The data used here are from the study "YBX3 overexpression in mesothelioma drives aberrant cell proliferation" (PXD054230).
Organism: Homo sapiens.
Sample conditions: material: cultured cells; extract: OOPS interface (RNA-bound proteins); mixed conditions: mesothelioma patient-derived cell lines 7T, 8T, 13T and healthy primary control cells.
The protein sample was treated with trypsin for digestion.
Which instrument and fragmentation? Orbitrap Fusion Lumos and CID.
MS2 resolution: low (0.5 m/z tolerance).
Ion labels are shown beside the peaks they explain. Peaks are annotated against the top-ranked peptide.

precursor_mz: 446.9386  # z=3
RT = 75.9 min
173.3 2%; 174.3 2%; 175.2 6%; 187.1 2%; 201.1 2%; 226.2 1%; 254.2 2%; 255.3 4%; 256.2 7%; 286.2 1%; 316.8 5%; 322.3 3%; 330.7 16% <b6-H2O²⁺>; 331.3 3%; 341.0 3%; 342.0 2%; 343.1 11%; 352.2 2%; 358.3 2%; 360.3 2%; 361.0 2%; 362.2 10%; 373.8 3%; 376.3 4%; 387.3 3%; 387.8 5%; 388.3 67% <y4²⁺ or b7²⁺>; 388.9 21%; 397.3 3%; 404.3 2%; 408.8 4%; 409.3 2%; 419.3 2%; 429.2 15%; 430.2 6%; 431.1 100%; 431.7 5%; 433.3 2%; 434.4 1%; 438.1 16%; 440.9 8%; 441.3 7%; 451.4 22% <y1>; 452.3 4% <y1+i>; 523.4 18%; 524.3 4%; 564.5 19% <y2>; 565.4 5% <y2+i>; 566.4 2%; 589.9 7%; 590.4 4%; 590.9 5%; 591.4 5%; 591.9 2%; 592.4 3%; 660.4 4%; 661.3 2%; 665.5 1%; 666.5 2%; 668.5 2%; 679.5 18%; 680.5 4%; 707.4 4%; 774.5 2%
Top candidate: (ac)-ATVIHNPLK(tmtpro)
Match confidence: doubtful, 30%
Observed mass: 1337.794 Da